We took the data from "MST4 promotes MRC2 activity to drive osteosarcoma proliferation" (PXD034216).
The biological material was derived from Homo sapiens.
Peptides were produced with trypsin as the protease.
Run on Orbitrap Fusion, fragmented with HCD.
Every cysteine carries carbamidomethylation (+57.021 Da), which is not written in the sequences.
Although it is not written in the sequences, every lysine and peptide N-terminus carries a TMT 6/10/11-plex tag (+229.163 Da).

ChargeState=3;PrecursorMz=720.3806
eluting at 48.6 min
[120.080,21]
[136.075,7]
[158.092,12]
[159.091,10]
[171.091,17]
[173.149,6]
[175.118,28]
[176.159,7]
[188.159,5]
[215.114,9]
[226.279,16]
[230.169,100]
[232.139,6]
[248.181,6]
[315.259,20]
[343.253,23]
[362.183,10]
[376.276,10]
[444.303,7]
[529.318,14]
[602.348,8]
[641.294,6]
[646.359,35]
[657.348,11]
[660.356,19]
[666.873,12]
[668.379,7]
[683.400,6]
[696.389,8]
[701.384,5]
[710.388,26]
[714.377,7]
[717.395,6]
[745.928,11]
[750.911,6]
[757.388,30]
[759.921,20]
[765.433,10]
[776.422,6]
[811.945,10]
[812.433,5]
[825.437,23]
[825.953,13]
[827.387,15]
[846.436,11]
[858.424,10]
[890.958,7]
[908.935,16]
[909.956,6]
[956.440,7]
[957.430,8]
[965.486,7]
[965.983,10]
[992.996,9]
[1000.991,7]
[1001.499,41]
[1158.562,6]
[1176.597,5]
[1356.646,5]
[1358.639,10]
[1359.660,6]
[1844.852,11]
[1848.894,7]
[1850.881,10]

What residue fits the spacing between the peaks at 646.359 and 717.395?
They sit 71.036 apart, and that matches alanine (A) (residue mass 71.037).

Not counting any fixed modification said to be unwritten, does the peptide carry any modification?
The answer is no.

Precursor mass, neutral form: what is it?
Mass (neutral) 2158.120 Da, computed as (m/z − 1.00728) × 3.

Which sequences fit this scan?
- LTSDAEKESVMMFGR [almost certain, 99%]

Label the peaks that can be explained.
120.080 (immonium F), 158.092 (y1-NH3), 175.118 (y1), 215.114 (y2-NH3), 230.169 (tag ion), 232.139 (y2), 315.259 (a1), 343.253 (b1), 362.183 (y3-NH3), 444.303 (b2), 602.348 (b7++), 641.294 (y5), 646.359 (b4), 657.348 (y9++), 666.873 (b8++), 701.384 (b9-H2O++), 710.388 (b9++), 714.377 (precursor-H2O+++), 717.395 (b5), 750.911 (b10-H2O++), 757.388 (y11++), 759.921 (b10++), 825.437 (b11++), 827.387 (y7), 846.436 (b6), 858.424 (y13++), 890.958 (b12++), 908.935 (y14++), 956.440 (y8), 992.996 (b14++)